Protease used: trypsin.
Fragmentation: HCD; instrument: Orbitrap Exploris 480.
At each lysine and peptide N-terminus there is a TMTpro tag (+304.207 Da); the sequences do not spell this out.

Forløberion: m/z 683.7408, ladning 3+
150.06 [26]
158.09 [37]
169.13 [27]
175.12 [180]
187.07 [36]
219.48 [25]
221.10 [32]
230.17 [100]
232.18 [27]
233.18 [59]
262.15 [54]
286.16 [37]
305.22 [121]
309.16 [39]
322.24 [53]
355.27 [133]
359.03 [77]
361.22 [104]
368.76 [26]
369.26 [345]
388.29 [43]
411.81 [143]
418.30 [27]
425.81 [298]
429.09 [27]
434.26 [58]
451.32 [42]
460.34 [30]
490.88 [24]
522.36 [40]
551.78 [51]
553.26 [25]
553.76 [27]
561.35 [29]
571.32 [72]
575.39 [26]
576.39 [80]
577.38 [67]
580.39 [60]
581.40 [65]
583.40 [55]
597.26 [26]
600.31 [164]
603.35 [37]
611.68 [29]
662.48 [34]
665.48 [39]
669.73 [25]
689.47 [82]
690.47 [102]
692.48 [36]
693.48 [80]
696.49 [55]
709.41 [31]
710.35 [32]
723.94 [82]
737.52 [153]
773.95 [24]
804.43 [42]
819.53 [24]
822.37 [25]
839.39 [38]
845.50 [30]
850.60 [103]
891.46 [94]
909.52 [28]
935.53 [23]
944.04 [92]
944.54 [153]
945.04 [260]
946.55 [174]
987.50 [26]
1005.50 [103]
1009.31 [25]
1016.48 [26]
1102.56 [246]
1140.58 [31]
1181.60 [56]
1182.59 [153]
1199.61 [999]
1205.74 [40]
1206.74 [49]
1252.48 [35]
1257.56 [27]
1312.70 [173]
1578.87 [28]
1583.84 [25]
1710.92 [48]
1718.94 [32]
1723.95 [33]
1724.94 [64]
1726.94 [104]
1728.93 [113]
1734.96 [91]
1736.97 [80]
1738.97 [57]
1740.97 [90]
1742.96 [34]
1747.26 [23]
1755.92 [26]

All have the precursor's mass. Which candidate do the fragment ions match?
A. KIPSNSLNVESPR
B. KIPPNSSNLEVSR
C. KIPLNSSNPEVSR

B, namely KIPPNSSNLEVSR.

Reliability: 0.99
Assigned peaks: 1199.61 is y11 | 369.26 is b1²⁺ | 425.81 is b2²⁺ | 1102.56 is y10 | 175.12 is y1 | 1312.70 is y12 | 600.31 is y11²⁺ | 737.52 is b1 | 1182.59 is y11-NH3 | 305.22 is intact tag | 361.22 is y3 | 1005.50 is y9 | 850.60 is b2 | 891.46 is y8 | 723.94 is b8²⁺ | 1181.60 is y11-H2O | 262.15 is y2 | 551.78 is y10²⁺ | 804.43 is y7 | 309.16 is int(PPN) | 603.35 is y5 | 158.09 is y1-NH3 | 597.26 is int(PPNSSN) | 987.50 is y9-H2O